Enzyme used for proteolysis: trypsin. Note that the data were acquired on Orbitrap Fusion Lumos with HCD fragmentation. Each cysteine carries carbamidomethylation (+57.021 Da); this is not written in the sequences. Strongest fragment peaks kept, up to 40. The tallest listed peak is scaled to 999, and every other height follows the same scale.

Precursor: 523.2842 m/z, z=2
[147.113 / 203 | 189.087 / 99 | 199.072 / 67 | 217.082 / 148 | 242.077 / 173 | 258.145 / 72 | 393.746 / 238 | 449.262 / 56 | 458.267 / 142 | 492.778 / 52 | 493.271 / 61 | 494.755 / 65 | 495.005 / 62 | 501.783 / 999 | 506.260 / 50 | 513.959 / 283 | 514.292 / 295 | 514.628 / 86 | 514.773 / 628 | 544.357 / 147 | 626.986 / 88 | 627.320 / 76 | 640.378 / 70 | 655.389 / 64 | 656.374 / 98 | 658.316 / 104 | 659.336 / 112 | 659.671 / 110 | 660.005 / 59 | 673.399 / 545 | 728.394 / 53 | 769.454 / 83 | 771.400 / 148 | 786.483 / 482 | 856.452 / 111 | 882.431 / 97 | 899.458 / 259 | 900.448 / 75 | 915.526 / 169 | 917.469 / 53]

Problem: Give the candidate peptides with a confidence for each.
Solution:
- [+43.0058]-SEIERLQK	fairly high

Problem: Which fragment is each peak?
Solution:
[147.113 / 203 y1 | 189.087 / 99 ? | 199.072 / 67 ? | 217.082 / 148 ? | 242.077 / 173 b2-H2O | 258.145 / 72 y2-NH3 | 393.746 / 238 y6++ | 449.262 / 56 y7-H2O++ | 458.267 / 142 y7++ | 492.778 / 52 ? | 493.271 / 61 ? | 494.755 / 65 ? | 495.005 / 62 ? | 501.783 / 999 ? | 506.260 / 50 ? | 513.959 / 283 ? | 514.292 / 295 ? | 514.628 / 86 ? | 514.773 / 628 precursor-NH3++ | 544.357 / 147 y4 | 626.986 / 88 ? | 627.320 / 76 ? | 640.378 / 70 ? | 655.389 / 64 y5-H2O | 656.374 / 98 y5-NH3 | 658.316 / 104 b5 | 659.336 / 112 ? | 659.671 / 110 ? | 660.005 / 59 ? | 673.399 / 545 y5 | 728.394 / 53 ? | 769.454 / 83 y6-NH3 | 771.400 / 148 b6 | 786.483 / 482 y6 | 856.452 / 111 ? | 882.431 / 97 b7-NH3 | 899.458 / 259 b7 | 900.448 / 75 ? | 915.526 / 169 y7 | 917.469 / 53 ?]

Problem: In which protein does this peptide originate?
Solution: Leucine zipper protein 1 (LUZP1, Q86V48, Homo sapiens), residues 108 to 115; the same sequence is also encoded elsewhere (other genes: 1).

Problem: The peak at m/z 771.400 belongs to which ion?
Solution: mz=771.400; ion=b6; description=the first 6 residues (SEIERL), charge 1+

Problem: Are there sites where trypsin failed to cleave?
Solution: 1 in total, after R5.

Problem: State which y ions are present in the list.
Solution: y1, y4, y5, y6 and y7.